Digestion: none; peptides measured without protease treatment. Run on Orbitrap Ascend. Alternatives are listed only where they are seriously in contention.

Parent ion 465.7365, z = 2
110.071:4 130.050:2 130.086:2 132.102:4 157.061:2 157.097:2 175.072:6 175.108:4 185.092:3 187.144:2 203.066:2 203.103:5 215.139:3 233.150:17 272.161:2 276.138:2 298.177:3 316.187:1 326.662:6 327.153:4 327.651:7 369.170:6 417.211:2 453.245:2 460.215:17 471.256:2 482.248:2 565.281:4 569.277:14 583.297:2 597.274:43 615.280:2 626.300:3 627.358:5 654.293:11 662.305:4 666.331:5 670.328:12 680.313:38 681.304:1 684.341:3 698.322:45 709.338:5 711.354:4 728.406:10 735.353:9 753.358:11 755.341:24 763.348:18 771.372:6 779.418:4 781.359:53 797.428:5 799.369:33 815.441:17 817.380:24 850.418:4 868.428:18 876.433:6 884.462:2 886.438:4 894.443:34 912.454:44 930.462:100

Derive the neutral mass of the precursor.
Take the m/z, subtract 1.00728, multiply what remains by 2, and you get 929.458 Da.

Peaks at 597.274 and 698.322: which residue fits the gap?
The gap amounts to 101.048; the matching residue is threonine (T) at residue mass 101.048.

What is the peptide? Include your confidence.
DSTRHTTL - confident

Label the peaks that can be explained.
m/z 132.102: y(1) +L
m/z 233.150: y(2) +T
m/z 471.256: y(4) +HT
m/z 627.358: y(5) +R
m/z 728.406: y(6) +T
m/z 815.441: y(7) +S
m/z 203.066: b(2) +DS
m/z 460.215: b(4) +TR
m/z 597.274: b(5) +H
m/z 698.322: b(6) +T
m/z 799.369: b(7) +T
m/z 215.139: y(2)-18
m/z 316.187: y(3)-18
m/z 453.245: y(4)-18
m/z 797.428: y(7)-18
m/z 680.313: b(6)-18
m/z 781.359: b(7)-18
m/z 175.072: a(2)
m/z 569.277: a(5)
m/z 670.328: a(6)
m/z 771.372: a(7)
m/z 930.462: prec
m/z 175.108: int(TT-28)
m/z 185.092: int(TT-18)
m/z 203.103: int(TT)
m/z 482.248: int(STRH)
m/z 110.071: imm. H

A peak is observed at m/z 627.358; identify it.
The peak at m/z 627.358 comes from y(5), that is, the last 5 residues (RHTTL), charge 1+.

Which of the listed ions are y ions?
y1, y2, y4, y5, y6 and y7.